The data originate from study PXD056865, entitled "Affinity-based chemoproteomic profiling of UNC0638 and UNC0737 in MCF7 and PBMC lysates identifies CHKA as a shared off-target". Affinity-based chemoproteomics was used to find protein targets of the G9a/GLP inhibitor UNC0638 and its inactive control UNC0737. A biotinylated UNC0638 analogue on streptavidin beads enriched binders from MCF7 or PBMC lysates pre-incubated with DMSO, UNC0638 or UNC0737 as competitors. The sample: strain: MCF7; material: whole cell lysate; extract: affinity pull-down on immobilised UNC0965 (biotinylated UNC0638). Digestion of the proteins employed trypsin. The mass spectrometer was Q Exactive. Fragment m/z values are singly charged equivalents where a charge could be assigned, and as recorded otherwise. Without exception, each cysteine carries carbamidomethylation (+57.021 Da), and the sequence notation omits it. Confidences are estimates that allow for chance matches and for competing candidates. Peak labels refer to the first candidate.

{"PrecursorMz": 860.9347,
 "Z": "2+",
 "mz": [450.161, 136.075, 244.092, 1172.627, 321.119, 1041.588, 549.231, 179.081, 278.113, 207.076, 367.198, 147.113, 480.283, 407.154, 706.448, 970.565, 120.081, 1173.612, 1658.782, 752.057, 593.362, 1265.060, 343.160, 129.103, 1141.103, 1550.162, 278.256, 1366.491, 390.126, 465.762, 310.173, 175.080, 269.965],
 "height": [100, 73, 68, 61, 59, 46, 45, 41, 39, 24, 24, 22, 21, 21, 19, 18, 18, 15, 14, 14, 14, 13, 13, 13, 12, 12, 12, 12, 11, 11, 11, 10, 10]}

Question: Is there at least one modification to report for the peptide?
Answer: Yes; carbamylation on the N-terminus.

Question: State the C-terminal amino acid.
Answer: Lysine [K].

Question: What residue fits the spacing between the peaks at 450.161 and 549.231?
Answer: gap=99.070; residue=valine (V); residue mass=99.068

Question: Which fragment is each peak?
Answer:
450.161,b3
136.075,Y immonium
244.092,int(NE)
1172.627,y10
321.119,b2
1041.588,y9
549.231,b4
179.081,a1
207.076,b1
367.198,y3
147.113,y1
480.283,y4
706.448,y6
970.565,y8
593.362,y5
343.160,int(NEV)
129.103,y1-H2O
310.173,y2

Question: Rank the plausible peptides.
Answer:
* (+43.01)-YNEVMATYLLLGYK (0.90)

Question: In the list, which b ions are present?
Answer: b1, b2, b3 and b4.

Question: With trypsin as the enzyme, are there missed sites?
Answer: None present.